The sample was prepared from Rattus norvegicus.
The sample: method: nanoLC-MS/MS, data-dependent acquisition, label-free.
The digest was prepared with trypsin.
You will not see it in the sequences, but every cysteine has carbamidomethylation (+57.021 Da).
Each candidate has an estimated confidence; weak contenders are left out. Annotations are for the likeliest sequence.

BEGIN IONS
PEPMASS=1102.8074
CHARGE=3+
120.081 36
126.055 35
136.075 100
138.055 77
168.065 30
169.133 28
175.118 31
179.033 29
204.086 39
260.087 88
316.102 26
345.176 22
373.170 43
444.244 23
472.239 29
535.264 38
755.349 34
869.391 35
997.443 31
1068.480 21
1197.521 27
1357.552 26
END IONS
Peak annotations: Y immonium = 136.075, b3 = 260.087, b4 = 373.170, y5 = 535.264, F immonium = 120.081, y8 = 869.391, y7 = 755.349, y1 = 175.118, y9 = 997.443, b5 = 472.239, y11 = 1197.521, y12 = 1357.552, a5 = 444.244, a4 = 345.176, y10 = 1068.480
Putative peptide: SGDLVFDPVSAFDSGEYYCEAQNGYGTAMR - very likely, 90%
Molecular formula: C143H204N36O51S2
Theoretical neutral mass: 3305.3918 Da
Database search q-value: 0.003
Neutral mass: 3305.400 Da